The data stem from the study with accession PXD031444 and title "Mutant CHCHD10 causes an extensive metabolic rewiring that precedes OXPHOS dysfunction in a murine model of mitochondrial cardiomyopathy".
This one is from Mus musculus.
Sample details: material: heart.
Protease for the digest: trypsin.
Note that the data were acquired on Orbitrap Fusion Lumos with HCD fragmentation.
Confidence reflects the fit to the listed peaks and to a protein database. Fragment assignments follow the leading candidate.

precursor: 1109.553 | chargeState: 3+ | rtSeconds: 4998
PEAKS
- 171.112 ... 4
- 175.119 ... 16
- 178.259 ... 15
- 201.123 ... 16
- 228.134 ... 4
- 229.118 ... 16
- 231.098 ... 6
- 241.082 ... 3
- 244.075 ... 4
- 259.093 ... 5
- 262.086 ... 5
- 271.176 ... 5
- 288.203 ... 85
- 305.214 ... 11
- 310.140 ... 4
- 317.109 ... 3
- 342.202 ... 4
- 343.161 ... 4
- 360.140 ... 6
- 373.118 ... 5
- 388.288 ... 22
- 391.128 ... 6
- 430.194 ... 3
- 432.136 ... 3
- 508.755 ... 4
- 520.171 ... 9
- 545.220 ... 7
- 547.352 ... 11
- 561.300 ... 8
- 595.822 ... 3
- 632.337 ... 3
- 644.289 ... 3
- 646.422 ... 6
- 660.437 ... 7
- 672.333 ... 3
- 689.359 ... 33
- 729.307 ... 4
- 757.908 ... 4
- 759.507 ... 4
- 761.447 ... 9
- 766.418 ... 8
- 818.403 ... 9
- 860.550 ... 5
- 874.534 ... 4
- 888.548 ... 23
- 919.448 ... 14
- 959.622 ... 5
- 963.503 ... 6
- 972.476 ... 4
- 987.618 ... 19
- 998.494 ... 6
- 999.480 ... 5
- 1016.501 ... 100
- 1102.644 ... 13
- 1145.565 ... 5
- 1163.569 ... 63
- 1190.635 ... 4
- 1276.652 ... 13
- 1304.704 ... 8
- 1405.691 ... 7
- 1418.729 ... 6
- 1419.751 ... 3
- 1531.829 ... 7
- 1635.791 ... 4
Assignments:
175.119 y1 +R
288.203 y2 +L
561.300 y5 +GTD
632.337 y6 +A
689.359 y7 +G
818.403 y8 +E
919.448 y9 +T
1016.501 y10 +P
508.755 y10²⁺
1163.569 y11 +F
1276.652 y12 +I
1405.691 y13 +E
1635.791 y15 +TE
229.118 b2 +DL
342.202 b3 +L
888.548 b5 +NK(+304.21)
987.618 b6 +V
1102.644 b7 +D
1304.704 b9 +SD
1531.829 b11 +NL
766.418 b11²⁺
271.176 y2-NH3
672.333 y7-NH3
998.494 y10-H2O
999.480 y10-NH3
1145.565 y11-H2O
757.908 b11-NH3²⁺
201.123 a2
860.550 a5
959.622 a6
228.134 int(LN)
231.098 int(TE)
241.082 int(EE-H2O)
244.075 int(C(+57.02)T-H2O)
259.093 int(EE)
262.086 int(C(+57.02)T)
317.109 int(SDN)
343.161 int(DNL)
360.140 int(TEE)
373.118 int(C(+57.02)TE-H2O)
391.128 int(C(+57.02)TE)
430.194 int(SDNL)
432.136 int(DSDN)
520.171 int(C(+57.02)TEE)
547.352 int(NK(+304.21))
646.422 int(NK(+304.21)V)
660.437 int(LNK(+304.21))
759.507 int(LNK(+304.21)V)
761.447 int(NK(+304.21)VD)
305.214 intact tag
Top hit: DLLNK(+304.21)VDSDNLC(+57.02)TEEIFPTEGAGTDLR
Assignment confidence: 99%
Next best: -
PTMs: a TMTpro tag on K5 and carbamidomethylation on C12
Calculated monoisotopic mass: 3325.6309 Da
Share of listed intensity explained: 88%
Protein: NADH-ubiquinone oxidoreductase 75 kDa subunit, mitochondrial (Ndufs1, Q91VD9)
Position in protein: 356-382
Species: Mus musculus